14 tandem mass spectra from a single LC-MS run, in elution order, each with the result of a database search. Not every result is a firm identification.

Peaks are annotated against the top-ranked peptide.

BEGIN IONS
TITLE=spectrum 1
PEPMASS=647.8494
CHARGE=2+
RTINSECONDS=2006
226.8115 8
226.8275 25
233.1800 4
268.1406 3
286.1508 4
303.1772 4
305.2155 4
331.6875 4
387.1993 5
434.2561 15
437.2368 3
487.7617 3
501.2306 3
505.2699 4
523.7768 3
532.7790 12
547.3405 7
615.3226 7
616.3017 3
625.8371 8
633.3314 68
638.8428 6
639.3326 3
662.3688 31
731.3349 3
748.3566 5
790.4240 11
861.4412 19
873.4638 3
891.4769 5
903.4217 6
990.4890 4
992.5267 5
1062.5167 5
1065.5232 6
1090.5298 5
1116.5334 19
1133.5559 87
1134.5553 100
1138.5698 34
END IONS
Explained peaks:
286.1508	y2-NH3
303.1772	y2
305.2155	cleaved tag
387.1993	y3-NH3
434.2561	b1
505.2699	y4
547.3405	b2
615.3226	y5-H2O
616.3017	y5-NH3
633.3314	y5
638.8428	p-H2O 2+
639.3326	p-NH3 2+
662.3688	b3
731.3349	y6-NH3
748.3566	y6
790.4240	b4
861.4412	y7
873.4638	b5-H2O
891.4769	b5
992.5267	b6
Assignment: (+304.21)-Q(+0.98)LDQTTQR [99%]

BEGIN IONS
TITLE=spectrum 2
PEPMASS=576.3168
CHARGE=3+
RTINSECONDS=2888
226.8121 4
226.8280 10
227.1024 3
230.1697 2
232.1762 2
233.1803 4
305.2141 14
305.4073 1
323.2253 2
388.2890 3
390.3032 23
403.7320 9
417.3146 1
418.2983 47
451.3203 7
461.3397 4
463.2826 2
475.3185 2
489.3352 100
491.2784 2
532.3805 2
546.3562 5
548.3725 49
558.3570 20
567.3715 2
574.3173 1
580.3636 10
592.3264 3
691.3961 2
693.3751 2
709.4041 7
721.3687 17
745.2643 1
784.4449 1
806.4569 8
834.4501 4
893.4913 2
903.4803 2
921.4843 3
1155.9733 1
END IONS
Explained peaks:
305.2141	cleaved tag
403.7320	y4 2+
451.3203	y1
463.2826	a2
491.2784	b2
574.3173	b3-H2O
580.3636	y2
592.3264	b3
691.3961	y3-H2O
693.3751	a4
709.4041	y3
721.3687	b4
806.4569	y4
834.4501	b5
893.4913	y5
903.4803	b6-H2O
921.4843	b6
Assignment: (+304.21)-GETQ(+0.98)LSPEEK(+304.21) [99%]

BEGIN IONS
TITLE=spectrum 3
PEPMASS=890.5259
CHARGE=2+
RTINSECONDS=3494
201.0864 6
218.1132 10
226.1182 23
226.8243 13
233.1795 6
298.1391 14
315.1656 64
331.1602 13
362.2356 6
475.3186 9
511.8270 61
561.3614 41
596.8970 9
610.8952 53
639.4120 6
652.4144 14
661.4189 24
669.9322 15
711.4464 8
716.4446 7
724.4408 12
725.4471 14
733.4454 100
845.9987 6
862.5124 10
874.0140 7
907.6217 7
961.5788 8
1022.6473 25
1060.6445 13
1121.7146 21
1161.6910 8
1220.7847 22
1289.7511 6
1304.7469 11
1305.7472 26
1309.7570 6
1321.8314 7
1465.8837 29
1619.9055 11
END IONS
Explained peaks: -
Assignment: unknown

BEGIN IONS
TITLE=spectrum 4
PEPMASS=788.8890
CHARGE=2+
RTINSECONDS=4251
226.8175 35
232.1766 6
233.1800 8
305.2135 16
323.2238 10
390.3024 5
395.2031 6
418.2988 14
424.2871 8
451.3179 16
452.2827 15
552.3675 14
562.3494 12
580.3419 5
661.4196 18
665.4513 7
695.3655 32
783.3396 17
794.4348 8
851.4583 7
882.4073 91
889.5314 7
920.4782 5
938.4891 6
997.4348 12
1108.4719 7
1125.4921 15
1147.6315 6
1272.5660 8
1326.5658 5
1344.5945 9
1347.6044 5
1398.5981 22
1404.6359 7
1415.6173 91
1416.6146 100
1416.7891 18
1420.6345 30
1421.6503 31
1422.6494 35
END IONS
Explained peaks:
305.2135	cleaved tag
395.2031	y3
424.2871	a1
452.2827	b1
580.3419	b2
695.3655	b3
783.3396	y7
794.4348	b4
851.4583	b5
882.4073	y8
920.4782	b6-H2O
938.4891	b6
997.4348	y9
1108.4719	y10-NH3
1125.4921	y10
Assignment: (+304.21)-FQDVGSFD(-18.01)YGR [85%]

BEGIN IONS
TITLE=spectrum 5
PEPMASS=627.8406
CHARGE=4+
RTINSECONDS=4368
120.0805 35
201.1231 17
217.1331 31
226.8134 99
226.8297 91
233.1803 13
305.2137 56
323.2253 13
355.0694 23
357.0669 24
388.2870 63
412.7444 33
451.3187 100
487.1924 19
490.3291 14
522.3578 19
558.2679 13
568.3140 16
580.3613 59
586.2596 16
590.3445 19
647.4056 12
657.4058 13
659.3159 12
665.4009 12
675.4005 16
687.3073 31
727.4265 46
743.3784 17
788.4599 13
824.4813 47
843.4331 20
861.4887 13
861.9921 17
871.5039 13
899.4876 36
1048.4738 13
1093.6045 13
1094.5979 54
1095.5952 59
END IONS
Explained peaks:
120.0805	immonium F
201.1231	b2
305.2137	cleaved tag
412.7444	y4 2+
451.3187	y1
487.1924	internal YGEH
580.3613	y2
657.4058	y6 2+
659.3159	a6
687.3073	b6
727.4265	y3
788.4599	y8 2+
824.4813	y4
861.9921	y9 2+
1048.4738	b9
Assignment: VTYGEHVFDFGK(+304.21)PFEK(+304.21) [99%]

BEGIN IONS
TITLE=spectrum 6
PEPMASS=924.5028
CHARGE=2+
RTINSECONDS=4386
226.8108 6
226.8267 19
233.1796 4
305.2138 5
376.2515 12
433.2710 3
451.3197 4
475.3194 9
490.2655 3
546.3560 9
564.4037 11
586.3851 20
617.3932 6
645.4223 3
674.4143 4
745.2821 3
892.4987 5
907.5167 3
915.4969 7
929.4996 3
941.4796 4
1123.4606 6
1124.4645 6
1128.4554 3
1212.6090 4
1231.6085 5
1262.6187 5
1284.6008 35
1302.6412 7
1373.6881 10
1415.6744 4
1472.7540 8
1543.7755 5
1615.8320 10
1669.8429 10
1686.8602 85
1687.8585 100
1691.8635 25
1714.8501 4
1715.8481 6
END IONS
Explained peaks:
305.2138	cleaved tag
376.2515	b1
451.3197	y1
475.3194	b2
546.3560	b3
564.4037	y2
617.3932	b4
674.4143	b5
915.4969	p-H2O 2+
929.4996	y5
1231.6085	y8
1284.6008	b10
1302.6412	y9
1373.6881	y10
1472.7540	y11
Assignment: (+304.21)-AVAAGMNPMDLK(+304.21) and a sodium ion in place of a proton (+21.982 Da), position not fixed by the fragments [90%]

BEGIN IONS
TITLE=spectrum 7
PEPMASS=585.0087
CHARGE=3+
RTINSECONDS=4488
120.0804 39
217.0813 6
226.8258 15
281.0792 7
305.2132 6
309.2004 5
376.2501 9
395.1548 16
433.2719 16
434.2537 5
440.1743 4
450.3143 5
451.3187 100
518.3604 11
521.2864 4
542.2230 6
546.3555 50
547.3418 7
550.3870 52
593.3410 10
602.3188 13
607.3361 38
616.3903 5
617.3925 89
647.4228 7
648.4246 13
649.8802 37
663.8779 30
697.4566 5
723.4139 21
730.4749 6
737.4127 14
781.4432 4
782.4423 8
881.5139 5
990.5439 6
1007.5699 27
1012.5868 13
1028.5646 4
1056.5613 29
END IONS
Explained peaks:
120.0804	immonium F
305.2132	cleaved tag
376.2501	b1
433.2719	b2
440.1743	internal LN(-17.03)DN
451.3187	y1
518.3604	a3
546.3555	b3
550.3870	y2
617.3925	b4
697.4566	y3
730.4749	b5
1028.5646	a8
1056.5613	b8
Assignment: (+304.21)-AGIALN(-17.03)DNFVK(+304.21) [35%]; or (+304.21)-AGIALNDN(-17.03)FVK(+304.21) [35%]
Positional isomers that this scan does not fully resolve.

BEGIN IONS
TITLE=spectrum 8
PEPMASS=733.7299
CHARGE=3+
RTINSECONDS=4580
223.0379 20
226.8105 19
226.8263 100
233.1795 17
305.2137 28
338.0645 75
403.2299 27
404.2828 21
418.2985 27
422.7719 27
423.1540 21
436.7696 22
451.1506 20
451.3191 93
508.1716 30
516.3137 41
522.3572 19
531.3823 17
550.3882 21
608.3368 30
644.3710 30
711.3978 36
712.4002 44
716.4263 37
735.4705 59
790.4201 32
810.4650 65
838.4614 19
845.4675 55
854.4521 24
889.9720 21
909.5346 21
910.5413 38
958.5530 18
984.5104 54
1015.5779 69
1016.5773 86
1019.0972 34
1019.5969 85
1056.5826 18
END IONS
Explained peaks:
305.2137	cleaved tag
418.2985	b1
436.7696	b5 2+
516.3137	y4
531.3823	b2
608.3368	b8 2+
644.3710	y5
735.4705	b4
984.5104	y8
Assignment: (+304.21)-ILFGHLDDPQN(+0.98)QELVR [50%]; or (+304.21)-ILFGHLDDPQ(+0.98)NQELVR [20%]; or (+304.21)-ILFGHLDDPQNQ(+0.98)ELVR [5%]
Positional isomers that this scan does not fully resolve.

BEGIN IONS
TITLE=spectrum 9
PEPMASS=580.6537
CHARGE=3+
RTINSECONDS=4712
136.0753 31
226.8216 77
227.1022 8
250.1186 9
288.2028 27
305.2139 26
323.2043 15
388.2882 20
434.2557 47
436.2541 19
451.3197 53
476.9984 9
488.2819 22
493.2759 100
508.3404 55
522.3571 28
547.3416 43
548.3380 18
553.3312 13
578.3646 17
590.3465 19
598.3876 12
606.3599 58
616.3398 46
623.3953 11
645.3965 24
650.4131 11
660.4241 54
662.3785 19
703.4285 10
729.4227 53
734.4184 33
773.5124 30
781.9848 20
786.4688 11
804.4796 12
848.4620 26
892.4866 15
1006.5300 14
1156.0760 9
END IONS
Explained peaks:
136.0753	immonium Y
288.2028	y2
305.2139	cleaved tag
436.2541	b1
488.2819	y4
493.2759	b2
578.3646	a3
606.3599	b3
616.3398	y5
729.4227	y6
734.4184	b4
848.4620	b5
892.4866	y7
1006.5300	y8
Assignment: (+304.21)-MGLQNYLQAQ(+0.98)IR [95%]

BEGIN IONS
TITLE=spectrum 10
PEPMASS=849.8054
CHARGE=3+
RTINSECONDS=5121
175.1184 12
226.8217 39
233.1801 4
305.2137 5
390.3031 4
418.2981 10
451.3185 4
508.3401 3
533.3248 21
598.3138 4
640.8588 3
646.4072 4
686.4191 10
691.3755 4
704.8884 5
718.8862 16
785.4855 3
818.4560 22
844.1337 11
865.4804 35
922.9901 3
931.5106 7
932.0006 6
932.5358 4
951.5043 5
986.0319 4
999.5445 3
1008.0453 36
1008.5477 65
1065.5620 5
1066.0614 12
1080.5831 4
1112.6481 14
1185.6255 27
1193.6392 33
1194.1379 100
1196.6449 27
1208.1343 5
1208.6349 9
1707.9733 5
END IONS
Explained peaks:
175.1184	y1
305.2137	cleaved tag
390.3031	a1
418.2981	b1
533.3248	b2
646.4072	b3
686.4191	y6
785.4855	y7
844.1337	p-NH3 3+
922.9901	y17 2+
951.5043	y18 2+
1008.0453	y19 2+
1008.5477	y19 2+ M+1
1065.5620	y20 2+
1066.0614	y20 2+ M+1
1707.9733	y16
Assignment: (+304.21)-IDIGDLQNLQPGATVPVTLTR with a sodium ion in place of a proton (+21.982 Da) (unlocalised) [40%]

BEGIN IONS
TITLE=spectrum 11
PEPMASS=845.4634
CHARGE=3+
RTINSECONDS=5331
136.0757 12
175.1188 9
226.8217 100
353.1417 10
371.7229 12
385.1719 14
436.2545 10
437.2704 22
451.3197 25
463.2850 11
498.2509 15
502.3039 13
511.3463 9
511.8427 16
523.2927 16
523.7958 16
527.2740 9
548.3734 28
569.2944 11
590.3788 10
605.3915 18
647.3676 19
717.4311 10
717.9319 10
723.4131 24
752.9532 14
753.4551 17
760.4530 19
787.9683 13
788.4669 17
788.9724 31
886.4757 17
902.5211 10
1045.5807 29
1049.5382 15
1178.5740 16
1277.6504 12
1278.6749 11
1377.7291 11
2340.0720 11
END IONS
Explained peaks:
136.0757	immonium Y
175.1188	y1
463.2850	b2
647.3676	b4
723.4131	y7
760.4530	b5
886.4757	y8
1045.5807	b8
1049.5382	y9
1178.5740	y10
1277.6504	y11
Assignment: (+304.21)-ASPSLLDGIVVEYYGT(-18.01)PTPLR [45%]; or (+304.21)-ASPSLLDGIVVEYYGTPT(-18.01)PLR [45%]
Positional isomers that this scan does not fully resolve.

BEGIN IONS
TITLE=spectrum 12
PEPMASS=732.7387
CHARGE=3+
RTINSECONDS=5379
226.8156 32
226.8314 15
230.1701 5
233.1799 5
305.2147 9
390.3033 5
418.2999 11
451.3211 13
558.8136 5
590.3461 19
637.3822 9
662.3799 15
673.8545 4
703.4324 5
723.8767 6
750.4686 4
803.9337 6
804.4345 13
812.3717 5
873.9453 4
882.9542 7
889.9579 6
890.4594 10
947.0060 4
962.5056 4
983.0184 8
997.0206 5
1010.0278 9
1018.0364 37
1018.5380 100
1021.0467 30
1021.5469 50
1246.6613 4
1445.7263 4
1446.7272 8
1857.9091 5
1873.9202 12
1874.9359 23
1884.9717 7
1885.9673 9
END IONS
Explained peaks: -
Assignment: no confident match

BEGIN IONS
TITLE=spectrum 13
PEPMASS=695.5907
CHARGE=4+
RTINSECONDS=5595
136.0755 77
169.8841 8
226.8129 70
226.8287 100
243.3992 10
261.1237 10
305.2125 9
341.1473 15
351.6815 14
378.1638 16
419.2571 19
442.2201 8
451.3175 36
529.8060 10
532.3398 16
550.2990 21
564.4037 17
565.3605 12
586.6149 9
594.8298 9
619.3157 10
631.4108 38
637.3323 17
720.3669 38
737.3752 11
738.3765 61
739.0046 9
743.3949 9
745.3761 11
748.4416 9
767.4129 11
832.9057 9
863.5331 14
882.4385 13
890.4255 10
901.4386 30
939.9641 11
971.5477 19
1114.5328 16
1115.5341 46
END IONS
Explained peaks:
136.0755	immonium Y
305.2125	cleaved tag
419.2571	b1
451.3175	y1
550.2990	b2
565.3605	y2
619.3157	y8 2+
637.3323	b3
720.3669	b4-H2O
738.3765	b4
767.4129	y4
882.4385	y5
890.4255	y12 2+
901.4386	b5
939.9641	y13 2+
1115.5341	y16 2+
Assignment: (+304.21)-NMSTYVDYIINQIDSDNK(+304.21), carrying a calcium ion in place of two protons (+37.947 Da) at an undetermined site [90%]

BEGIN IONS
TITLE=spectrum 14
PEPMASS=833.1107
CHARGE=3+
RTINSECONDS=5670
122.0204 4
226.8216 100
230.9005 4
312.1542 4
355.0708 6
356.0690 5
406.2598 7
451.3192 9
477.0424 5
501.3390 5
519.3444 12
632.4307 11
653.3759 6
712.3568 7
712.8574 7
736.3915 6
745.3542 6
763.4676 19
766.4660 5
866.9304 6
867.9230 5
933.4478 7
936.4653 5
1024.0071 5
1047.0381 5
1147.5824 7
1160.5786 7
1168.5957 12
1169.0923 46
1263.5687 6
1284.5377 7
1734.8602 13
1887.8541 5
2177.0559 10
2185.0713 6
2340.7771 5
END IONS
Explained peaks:
312.1542	internal PVD
406.2598	b1
451.3192	y1
501.3390	b2-H2O
519.3444	b2
632.4307	b3
653.3759	y3
712.3568	y9 2+
712.8574	y9 2+ M+1
763.4676	b4
766.4660	y4
867.9230	y12 2+
933.4478	y13 2+
1734.8602	y12
Assignment: (+304.21)-TIIMPVDVFEMELSDK(+304.21) with a sodium ion in place of a proton (+21.982 Da); the site is not settled [90%]

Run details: Digestion was done with trypsin. MS instrument: Orbitrap Fusion Lumos.